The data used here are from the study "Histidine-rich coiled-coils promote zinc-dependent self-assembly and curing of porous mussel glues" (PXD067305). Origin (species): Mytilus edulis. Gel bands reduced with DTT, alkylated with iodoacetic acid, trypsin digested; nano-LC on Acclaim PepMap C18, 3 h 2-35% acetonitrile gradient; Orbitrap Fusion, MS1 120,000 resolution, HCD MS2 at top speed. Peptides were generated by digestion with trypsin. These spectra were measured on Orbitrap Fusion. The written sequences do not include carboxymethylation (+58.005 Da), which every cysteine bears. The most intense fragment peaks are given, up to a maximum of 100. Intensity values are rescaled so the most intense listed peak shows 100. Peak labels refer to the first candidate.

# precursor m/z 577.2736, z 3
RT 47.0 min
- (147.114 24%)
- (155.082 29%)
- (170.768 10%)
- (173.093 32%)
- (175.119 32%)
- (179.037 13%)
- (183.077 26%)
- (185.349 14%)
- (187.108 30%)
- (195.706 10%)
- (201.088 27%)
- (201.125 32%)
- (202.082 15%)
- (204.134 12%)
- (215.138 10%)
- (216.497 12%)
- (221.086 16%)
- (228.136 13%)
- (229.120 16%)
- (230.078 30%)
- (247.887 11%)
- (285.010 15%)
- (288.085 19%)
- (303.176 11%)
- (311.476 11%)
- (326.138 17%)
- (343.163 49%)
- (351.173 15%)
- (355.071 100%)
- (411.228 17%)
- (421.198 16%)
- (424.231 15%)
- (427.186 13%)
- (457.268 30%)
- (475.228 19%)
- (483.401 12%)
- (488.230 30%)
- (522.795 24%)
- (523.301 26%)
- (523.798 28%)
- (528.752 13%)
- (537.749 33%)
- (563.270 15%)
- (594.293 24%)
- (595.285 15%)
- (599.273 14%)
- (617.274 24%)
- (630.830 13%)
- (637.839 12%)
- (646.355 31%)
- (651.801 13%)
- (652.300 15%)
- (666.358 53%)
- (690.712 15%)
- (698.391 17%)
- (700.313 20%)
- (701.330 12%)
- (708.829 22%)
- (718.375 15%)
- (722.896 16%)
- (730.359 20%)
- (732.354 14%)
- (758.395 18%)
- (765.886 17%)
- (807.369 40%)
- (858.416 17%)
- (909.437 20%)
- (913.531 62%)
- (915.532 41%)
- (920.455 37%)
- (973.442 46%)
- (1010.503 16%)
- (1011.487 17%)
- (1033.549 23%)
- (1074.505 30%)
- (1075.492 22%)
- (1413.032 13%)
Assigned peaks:
- 147.11: y1
- 173.09: a2
- 183.08: b2-H2O
- 187.11: y2-NH3
- 201.09: b2
- 204.13: y2
- 343.16: int LND
- 351.17: y3
- 421.20: y7-NH3²⁺
- 424.23: y4-CH4SO
- 488.23: y4
- 537.75: y9²⁺
- 594.29: y10²⁺
- 617.27: y5
- 651.80: y11²⁺
- 652.30: y11²⁺+i
- 666.36: y6-CH4SO
- 700.31: y12-NH3²⁺
- 708.83: y12²⁺
- 730.36: y6
- 858.42: y7
- 973.44: y8
- 1074.51: y9
Best match: EALNDLTDQLEHM[Oxidation]GK
Est. probability: 0.99
Could also be: none close
Modified residues: oxidation on M13
Theoretical neutral mass: 1728.7989 Da
Intensity explained: 34%
Bonds covered: 13 of 14
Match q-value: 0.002
Observed mass: 1728.799 Da
Specificity: one end was not made by the enzyme
Residues whose order the peaks leave open: E1-A2